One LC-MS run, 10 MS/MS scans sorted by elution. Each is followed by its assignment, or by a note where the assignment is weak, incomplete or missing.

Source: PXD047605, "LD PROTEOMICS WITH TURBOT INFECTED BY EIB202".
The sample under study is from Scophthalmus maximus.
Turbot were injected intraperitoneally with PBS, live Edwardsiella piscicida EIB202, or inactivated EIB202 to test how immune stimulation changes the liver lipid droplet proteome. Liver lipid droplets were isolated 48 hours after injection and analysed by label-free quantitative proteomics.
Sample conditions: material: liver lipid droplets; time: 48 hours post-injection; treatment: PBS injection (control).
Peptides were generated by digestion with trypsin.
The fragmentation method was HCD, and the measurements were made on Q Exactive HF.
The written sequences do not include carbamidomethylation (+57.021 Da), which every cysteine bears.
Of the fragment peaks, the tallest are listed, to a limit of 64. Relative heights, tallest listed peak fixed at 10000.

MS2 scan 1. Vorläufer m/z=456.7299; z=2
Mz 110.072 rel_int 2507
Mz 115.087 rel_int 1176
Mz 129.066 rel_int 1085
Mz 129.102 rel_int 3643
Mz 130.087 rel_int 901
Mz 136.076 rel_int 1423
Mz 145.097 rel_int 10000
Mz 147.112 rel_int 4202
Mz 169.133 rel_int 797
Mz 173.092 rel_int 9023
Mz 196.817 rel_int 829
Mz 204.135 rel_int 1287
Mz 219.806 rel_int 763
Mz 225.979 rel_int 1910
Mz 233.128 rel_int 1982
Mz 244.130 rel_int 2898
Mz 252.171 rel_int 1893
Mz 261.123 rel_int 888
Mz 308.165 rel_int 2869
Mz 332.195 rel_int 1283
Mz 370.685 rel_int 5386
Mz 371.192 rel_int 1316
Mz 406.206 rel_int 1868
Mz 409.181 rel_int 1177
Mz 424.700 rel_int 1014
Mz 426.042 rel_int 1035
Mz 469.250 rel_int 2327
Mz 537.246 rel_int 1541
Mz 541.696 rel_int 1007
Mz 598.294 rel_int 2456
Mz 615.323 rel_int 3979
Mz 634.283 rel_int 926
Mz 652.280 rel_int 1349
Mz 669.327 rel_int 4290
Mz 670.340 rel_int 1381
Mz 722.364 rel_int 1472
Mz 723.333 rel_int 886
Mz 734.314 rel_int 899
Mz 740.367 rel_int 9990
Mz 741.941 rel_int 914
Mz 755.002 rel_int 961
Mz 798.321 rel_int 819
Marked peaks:
147.112 → y1 +K
204.135 → y2 +G
332.195 → y3 +Q
469.250 → y4 +H
598.294 → y5 +E
669.327 → y6 +A
740.367 → y7 +A
370.685 → y7++
406.206 → y8++ +A
173.092 → b2 +TA
244.130 → b3 +A
129.102 → y1-H2O
130.087 → y1-NH3
722.364 → y7-H2O
723.333 → y7-NH3
145.097 → a2
409.181 → AAEH internal
110.072 → imm H
ID: TAAAEHQGK, probability 99%
Precursor mass error: -0.9 ppm; Cleavages seen: 8 of 8

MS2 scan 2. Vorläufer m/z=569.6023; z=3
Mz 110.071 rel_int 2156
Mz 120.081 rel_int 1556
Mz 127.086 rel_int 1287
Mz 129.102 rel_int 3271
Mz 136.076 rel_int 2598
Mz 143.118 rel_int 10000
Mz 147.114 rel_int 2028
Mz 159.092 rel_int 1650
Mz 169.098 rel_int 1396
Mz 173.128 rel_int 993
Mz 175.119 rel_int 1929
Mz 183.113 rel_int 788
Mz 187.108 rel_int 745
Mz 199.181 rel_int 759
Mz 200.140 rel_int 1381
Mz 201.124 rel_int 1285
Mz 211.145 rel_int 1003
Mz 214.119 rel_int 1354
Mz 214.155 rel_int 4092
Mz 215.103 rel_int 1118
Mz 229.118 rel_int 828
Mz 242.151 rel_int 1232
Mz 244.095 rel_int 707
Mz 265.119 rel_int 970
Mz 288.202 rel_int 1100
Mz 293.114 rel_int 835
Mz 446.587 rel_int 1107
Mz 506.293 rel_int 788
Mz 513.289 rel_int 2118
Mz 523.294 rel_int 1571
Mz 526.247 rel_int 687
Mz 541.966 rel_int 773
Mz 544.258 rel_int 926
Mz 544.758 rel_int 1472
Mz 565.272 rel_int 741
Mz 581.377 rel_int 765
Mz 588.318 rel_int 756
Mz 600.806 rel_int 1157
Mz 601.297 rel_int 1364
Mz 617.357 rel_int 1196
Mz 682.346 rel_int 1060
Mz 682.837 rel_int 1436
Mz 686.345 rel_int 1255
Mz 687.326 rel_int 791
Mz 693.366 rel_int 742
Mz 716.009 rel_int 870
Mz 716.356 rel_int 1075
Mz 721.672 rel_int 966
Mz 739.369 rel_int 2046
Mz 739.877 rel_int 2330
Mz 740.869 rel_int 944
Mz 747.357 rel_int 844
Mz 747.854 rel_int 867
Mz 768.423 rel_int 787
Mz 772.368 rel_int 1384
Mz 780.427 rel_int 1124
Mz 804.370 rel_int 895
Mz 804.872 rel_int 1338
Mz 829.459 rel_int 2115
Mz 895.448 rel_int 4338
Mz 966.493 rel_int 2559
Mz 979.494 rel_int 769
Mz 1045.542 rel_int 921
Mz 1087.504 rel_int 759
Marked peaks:
175.119 → y1 +R
288.202 → y2 +L
686.345 → y5 +HM[Oxidation]N
1087.504 → y8 +SWQ
544.258 → y8++
600.806 → y9++ +L
804.370 → y12++ +N[Deamidated]EY
215.103 → b2 +VN[Deamidated]
772.368 → y12-CH4SO++
187.108 → a2
110.071 → imm H
136.076 → imm Y
159.092 → imm W
804.872 → y12++ isotope
ID: VN[Deamidated]EYLSWQHM[Oxidation]NLR, probability 45% / VNEYLSWQHM[Oxidation]N[Deamidated]LR, probability 25%
The doubt is over which residue is modified.

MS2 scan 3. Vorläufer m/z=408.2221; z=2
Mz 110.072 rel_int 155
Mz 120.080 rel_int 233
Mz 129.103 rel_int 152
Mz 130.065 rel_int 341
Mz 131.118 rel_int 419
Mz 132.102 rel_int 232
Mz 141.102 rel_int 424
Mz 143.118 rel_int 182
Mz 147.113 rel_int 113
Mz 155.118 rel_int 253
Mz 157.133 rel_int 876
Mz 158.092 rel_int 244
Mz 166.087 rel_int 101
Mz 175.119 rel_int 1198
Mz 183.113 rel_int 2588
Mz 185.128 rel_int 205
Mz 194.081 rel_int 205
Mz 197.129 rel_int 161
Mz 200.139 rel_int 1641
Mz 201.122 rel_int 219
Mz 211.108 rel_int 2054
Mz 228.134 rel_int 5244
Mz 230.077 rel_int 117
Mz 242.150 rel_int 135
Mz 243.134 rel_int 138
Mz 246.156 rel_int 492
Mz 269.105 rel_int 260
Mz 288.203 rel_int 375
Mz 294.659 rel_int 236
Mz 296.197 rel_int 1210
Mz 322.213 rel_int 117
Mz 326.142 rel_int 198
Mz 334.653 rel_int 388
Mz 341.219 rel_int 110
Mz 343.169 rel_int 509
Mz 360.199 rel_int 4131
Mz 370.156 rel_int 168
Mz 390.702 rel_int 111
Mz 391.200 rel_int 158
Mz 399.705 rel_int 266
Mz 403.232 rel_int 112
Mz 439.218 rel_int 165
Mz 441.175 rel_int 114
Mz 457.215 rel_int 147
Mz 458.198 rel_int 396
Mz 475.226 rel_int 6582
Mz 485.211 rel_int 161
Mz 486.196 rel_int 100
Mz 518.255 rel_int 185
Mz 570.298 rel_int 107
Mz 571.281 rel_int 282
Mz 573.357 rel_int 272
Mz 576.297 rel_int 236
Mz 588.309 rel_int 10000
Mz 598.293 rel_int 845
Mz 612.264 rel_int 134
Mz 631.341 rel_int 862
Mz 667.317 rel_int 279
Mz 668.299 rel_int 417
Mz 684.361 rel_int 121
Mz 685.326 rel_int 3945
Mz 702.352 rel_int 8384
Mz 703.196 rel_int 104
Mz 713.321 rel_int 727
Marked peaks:
175.119 → y1 +R
246.156 → y2 +A
360.199 → y3 +N
475.226 → y4 +D
588.309 → y5 +I
294.659 → y5++
702.352 → y6 +N
228.134 → b2 +LN
341.219 → b3 +I
158.092 → y1-NH3
343.169 → y3-NH3
457.215 → y4-H2O
458.198 → y4-NH3
571.281 → y5-NH3
685.326 → y6-NH3
211.108 → b2-NH3
439.218 → b4-NH3
200.139 → a2
399.705 → p-NH3++
230.077 → DN internal
ID: LNIDNAR, probability 99%
Precursor mass error: -0.1 ppm; Cleavages seen: 6 of 6

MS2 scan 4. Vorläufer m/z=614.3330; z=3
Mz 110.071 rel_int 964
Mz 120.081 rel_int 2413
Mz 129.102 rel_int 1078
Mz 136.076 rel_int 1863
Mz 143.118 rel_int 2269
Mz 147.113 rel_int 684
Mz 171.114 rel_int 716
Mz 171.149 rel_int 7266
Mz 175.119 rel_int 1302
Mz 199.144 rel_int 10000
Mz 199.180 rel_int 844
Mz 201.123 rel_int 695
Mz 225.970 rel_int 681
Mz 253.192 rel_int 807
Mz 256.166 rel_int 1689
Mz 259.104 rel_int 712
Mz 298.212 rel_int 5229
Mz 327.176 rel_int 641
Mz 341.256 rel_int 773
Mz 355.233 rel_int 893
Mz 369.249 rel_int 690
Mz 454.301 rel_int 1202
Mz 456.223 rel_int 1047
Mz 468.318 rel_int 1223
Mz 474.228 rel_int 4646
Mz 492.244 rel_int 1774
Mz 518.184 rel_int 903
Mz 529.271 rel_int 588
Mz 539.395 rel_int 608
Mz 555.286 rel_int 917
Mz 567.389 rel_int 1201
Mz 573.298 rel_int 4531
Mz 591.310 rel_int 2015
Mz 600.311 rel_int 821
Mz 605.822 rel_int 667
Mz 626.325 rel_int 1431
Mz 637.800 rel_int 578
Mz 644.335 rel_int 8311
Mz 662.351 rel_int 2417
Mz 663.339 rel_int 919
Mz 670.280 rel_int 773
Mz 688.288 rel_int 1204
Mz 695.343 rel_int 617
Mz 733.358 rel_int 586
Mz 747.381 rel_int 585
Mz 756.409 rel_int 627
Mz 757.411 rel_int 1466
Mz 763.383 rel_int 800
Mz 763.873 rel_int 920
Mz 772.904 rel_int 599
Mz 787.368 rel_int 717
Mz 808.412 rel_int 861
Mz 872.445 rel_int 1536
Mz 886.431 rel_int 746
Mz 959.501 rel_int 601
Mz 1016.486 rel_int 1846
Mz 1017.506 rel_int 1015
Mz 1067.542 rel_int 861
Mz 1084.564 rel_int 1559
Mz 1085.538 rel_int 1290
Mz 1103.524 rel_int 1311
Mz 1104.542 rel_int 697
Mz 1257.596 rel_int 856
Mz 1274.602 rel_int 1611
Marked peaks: none
ID: no confident match

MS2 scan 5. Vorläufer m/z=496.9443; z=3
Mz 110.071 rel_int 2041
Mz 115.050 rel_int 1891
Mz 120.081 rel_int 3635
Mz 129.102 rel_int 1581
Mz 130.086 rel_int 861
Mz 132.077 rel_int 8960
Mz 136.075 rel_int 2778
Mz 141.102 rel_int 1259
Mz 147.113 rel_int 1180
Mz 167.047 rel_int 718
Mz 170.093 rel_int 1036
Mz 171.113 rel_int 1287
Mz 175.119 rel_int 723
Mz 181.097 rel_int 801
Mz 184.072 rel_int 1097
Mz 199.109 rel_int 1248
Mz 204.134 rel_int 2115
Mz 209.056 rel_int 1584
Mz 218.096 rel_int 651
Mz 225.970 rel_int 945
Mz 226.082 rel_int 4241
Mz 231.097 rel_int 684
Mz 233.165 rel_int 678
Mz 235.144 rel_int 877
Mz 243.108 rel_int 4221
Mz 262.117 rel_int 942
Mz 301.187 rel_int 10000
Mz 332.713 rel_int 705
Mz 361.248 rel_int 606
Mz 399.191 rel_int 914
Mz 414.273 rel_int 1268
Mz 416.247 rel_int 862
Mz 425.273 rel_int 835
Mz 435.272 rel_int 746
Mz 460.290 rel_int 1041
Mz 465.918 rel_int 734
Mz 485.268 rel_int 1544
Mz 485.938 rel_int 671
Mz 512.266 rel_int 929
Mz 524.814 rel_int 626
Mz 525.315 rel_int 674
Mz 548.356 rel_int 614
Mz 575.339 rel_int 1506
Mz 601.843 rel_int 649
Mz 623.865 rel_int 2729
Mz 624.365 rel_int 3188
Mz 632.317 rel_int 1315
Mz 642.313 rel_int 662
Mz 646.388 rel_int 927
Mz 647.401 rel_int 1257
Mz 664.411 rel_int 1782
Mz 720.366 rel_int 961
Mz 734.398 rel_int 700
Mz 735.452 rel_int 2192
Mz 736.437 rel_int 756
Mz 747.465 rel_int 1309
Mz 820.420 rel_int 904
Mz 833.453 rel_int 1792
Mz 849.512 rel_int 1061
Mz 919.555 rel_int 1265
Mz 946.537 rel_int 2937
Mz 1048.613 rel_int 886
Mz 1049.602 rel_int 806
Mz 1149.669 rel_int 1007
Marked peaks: none
ID: no peptide assigned

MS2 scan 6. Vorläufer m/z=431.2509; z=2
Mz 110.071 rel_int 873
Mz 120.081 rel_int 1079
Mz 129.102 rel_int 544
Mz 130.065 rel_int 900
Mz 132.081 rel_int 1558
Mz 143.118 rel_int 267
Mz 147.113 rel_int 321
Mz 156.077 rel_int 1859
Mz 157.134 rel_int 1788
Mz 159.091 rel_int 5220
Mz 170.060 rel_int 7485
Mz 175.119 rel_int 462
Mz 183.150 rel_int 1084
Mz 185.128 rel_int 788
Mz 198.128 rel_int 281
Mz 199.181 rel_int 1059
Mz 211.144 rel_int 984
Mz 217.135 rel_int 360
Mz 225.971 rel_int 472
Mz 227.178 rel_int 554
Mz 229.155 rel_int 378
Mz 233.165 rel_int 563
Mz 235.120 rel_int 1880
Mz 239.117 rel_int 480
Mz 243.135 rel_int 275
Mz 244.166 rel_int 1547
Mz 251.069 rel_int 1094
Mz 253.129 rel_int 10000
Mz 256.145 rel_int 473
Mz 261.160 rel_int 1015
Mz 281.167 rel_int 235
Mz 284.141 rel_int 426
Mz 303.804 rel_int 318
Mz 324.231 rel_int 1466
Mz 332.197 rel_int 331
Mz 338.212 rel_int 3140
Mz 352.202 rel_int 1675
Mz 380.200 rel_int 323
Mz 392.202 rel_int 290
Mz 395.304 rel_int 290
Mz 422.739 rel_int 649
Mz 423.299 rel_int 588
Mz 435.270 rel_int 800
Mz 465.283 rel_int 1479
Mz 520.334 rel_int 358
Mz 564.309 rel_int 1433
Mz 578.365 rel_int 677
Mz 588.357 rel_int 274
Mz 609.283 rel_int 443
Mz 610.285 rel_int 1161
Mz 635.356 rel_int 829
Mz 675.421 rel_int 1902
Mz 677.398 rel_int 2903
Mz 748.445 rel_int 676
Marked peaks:
156.077 → y1 +H
253.129 → y2 +P
352.202 → y3 +V
465.283 → y4 +L
578.365 → y5 +L
675.421 → y6 +P
338.212 → y6++
284.141 → b2 +WP
235.120 → y2-H2O
256.145 → a2
422.739 → p-NH3++
183.150 → PL-CO internal
199.181 → LL-CO internal
211.144 → PL internal
227.178 → LL internal
324.231 → PLL internal
423.299 → PLLV internal
110.071 → imm H
159.091 → imm W
ID: WPLLVPH, probability 99%
Precursor mass error: -4.2 ppm; Cleavages seen: 6 of 6

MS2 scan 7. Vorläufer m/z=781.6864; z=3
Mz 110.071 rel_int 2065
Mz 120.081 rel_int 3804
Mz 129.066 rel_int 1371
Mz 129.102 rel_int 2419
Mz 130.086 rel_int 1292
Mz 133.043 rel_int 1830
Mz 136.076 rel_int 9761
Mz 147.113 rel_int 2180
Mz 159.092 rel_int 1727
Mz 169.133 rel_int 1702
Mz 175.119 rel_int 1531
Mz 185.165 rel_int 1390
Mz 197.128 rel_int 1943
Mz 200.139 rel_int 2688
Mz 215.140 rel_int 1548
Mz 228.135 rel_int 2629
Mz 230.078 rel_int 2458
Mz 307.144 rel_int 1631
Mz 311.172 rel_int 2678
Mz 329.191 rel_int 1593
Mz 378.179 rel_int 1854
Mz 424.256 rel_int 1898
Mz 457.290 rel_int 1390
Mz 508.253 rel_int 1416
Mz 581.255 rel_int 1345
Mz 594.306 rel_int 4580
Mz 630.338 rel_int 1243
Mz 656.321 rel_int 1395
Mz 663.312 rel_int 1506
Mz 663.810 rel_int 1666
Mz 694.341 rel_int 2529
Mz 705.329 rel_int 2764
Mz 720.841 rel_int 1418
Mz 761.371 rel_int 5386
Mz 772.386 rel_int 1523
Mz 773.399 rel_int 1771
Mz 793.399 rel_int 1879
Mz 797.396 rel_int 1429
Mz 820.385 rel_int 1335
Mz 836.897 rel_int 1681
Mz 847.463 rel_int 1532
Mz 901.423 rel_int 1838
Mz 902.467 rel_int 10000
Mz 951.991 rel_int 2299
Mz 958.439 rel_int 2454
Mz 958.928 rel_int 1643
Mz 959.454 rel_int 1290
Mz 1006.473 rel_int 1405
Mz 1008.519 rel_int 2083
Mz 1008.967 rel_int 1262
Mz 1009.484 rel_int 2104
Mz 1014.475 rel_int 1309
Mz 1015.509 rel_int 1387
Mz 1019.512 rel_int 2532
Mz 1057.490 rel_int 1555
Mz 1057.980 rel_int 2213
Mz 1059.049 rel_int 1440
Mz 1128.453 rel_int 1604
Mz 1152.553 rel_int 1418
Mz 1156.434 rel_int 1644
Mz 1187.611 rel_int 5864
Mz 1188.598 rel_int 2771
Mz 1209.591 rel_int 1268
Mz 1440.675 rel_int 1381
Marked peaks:
147.113 → y1 +K
847.463 → y8
1019.512 → y10 +GD
1187.611 → y12 +PA
594.306 → y12++
797.396 → y15++ +FCV
901.423 → y17++ +E[Cation:Na]G
958.439 → y18++ +N
1008.967 → y19++ +T
1057.490 → y20++ +P
705.329 → y20+++
230.078 → b2 +DN
1156.434 → b10
129.102 → y1-H2O
130.086 → y1-NH3
120.081 → imm F
133.043 → imm C(cam)
ID: DNPTNEGFCVPAGDCLGTGVLK with a sodium ion in place of a proton (+21.982 Da); the site is not settled, probability 40%

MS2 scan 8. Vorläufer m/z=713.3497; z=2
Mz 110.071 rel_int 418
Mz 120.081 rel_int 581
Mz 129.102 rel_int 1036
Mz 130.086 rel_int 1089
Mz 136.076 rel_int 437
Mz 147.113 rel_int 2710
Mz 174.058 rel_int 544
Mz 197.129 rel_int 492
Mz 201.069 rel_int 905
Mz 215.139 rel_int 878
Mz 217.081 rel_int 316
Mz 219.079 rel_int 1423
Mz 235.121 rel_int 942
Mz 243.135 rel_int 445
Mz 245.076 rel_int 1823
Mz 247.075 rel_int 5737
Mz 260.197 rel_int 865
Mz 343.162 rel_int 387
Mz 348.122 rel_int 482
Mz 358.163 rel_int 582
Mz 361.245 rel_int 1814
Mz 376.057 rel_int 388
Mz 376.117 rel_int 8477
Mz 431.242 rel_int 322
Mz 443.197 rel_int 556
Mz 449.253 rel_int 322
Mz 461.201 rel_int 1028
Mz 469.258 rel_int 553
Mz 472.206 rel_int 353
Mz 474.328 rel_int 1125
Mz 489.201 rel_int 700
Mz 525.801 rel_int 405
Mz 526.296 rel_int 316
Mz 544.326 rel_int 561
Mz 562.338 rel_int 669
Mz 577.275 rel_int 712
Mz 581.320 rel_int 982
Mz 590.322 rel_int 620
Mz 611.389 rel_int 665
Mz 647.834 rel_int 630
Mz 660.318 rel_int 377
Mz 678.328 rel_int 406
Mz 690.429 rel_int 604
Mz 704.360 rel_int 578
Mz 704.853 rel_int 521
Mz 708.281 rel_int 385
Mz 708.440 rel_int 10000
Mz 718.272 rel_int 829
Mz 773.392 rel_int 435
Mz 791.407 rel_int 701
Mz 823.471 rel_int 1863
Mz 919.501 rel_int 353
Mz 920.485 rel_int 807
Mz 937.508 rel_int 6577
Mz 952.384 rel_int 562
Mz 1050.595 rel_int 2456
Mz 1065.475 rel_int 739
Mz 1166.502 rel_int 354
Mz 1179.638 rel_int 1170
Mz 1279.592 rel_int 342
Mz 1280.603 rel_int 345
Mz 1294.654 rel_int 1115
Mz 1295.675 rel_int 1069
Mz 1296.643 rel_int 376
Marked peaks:
147.113 → y1 +K
260.197 → y2 +I
361.245 → y3 +T
474.328 → y4 +L
611.389 → y5 +H
708.440 → y6 +P
823.471 → y7 +D
937.508 → y8 +N
469.258 → y8++
1050.595 → y9 +I
525.801 → y9++
1179.638 → y10 +E
590.322 → y10++
1294.654 → y11 +D
647.834 → y11++
247.075 → b2 +MD
376.117 → b3 +E
489.201 → b4 +I
718.272 → b6 +ND
952.384 → b8 +PH
1065.475 → b9 +L
1279.592 → b11 +TI
129.102 → y1-H2O
130.086 → y1-NH3
690.429 → y6-H2O
919.501 → y8-H2O
920.485 → y8-NH3
581.320 → y10-H2O++
219.079 → a2
348.122 → a3
197.129 → LT-H2O internal
215.139 → LT internal
217.081 → DE-CO internal
235.121 → PH internal
243.135 → EI internal
245.076 → DE internal
343.162 → IND internal
358.163 → DEI internal
449.253 → PHLT internal
472.206 → DEIN internal
562.338 → PHLTI internal
110.071 → imm H
1280.603 → b11 isotope
ID: MDEINDPHLTIK, probability 90%
Precursor mass error: -8.5 ppm; Cleavages seen: 11 of 11; Species: Scophthalmus maximus

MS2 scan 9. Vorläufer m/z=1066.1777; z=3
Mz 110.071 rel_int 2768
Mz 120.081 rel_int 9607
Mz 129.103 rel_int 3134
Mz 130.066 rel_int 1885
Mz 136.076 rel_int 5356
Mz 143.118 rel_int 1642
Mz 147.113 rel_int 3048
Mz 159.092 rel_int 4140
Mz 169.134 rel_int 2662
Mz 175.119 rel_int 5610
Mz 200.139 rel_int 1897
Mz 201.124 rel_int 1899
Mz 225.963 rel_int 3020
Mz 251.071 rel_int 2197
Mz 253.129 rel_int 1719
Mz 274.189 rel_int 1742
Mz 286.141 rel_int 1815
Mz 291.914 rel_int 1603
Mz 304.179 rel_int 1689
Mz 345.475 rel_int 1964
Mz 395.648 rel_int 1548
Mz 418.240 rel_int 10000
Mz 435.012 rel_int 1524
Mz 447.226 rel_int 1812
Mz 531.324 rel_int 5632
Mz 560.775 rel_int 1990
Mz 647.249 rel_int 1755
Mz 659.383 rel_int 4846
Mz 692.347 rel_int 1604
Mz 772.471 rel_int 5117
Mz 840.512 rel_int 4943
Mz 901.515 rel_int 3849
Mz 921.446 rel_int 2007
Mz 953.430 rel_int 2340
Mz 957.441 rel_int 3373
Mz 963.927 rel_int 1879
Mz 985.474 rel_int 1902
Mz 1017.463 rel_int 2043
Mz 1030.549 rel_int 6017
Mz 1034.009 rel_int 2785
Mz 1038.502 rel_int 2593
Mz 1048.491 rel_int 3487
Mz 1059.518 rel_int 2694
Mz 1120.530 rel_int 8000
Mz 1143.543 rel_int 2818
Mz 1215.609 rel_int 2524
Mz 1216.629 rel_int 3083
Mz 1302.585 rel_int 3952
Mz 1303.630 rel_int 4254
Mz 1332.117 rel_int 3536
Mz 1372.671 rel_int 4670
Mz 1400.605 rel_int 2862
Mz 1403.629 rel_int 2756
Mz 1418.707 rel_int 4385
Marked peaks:
175.119 → y1 +R
274.189 → y2 +V
418.240 → y4 +GS
531.324 → y5 +I
659.383 → y6 +Q
772.471 → y7 +L
901.515 → y8 +E
1030.549 → y9 +E
1216.629 → y10 +W
1418.707 → y12 +DS
304.179 → b2 +FR
840.512 → b7
1372.671 → b12
1332.117 → y23-H2O++
286.141 → IGD internal
120.081 → imm F
159.092 → imm W
ID: FRPNIVIGDCEAFEEDSWEELQIGSVR with an M+1 precursor, probability 99%
Cleavages seen: 13 of 26

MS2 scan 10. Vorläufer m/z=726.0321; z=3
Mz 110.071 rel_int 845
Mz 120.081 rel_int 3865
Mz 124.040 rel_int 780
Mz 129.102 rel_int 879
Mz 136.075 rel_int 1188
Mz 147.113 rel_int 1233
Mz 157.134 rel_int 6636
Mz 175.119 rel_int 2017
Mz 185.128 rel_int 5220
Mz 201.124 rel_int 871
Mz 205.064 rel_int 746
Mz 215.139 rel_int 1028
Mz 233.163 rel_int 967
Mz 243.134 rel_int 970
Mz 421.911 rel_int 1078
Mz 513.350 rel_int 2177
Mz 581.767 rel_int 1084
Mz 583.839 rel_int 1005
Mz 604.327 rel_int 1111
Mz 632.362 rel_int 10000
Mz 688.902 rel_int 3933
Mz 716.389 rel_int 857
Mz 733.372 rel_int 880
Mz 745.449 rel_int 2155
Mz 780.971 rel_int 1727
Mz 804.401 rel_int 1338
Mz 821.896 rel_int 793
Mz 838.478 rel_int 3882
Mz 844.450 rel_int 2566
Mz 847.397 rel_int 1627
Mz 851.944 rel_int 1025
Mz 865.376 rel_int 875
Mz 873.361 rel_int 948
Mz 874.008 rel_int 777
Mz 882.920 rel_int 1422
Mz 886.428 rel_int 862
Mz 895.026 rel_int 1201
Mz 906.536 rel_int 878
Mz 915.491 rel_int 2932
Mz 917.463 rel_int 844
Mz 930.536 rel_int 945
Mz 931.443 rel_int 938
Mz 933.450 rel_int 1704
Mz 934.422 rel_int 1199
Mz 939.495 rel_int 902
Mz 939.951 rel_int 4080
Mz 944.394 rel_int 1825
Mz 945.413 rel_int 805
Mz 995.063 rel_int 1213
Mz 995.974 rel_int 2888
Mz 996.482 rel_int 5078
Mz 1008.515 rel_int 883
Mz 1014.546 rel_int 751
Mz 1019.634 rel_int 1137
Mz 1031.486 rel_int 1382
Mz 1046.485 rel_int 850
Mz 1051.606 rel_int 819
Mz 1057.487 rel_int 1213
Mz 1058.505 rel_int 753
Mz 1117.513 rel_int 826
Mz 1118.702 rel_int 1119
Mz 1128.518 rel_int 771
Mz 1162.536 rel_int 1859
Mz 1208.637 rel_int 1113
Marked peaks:
175.119 → y1 +R
716.389 → y6
844.450 → y8 +GA
915.491 → y9 +A
1014.546 → y10 +V
847.397 → y16++
882.920 → y17++ +A
939.951 → y18++ +N
996.482 → y19++ +I
185.128 → b2 +AL
1162.536 → b11
931.443 → y18-NH3++
1008.515 → b10-NH3
157.134 → a2
ID: ALINADELANDVAGAEALLDR plus a sodium ion in place of a proton (+21.982 Da), site not determined, probability 40%